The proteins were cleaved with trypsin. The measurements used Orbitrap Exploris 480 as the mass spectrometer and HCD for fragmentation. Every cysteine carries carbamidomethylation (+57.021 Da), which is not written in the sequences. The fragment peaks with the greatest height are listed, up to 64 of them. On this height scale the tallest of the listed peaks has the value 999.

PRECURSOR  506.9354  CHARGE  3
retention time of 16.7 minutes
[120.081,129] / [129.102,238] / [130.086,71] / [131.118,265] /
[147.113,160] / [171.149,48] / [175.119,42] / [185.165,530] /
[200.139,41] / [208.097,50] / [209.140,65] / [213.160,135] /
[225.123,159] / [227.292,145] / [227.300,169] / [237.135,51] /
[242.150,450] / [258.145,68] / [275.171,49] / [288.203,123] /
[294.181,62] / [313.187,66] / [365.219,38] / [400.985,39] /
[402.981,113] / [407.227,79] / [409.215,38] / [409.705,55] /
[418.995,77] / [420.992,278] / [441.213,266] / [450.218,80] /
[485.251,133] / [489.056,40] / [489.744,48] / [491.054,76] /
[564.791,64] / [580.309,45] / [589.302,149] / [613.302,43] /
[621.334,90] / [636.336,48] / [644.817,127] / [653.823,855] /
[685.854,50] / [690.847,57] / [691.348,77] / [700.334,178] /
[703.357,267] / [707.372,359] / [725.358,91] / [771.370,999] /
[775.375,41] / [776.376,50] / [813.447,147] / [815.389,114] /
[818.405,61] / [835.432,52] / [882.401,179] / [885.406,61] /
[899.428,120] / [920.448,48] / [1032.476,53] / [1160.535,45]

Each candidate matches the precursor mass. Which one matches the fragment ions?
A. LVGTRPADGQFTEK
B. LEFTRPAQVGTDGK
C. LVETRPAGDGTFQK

Option: C; peptide: LVETRPAGDGTFQK.

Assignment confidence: very strong, 99%
Marked peaks: 120.081 [imm. F]; 129.102 [y1-H2O]; 130.086 [y1-NH3]; 147.113 [y1]; 185.165 [a2]; 213.160 [b2]; 258.145 [y2-NH3]; 275.171 [y2]; 580.309 [y5]; 589.302 [y11 2+]; 644.817 [y12-H2O 2+]; 653.823 [y12 2+]; 703.357 [y13 2+]; 920.448 [y9]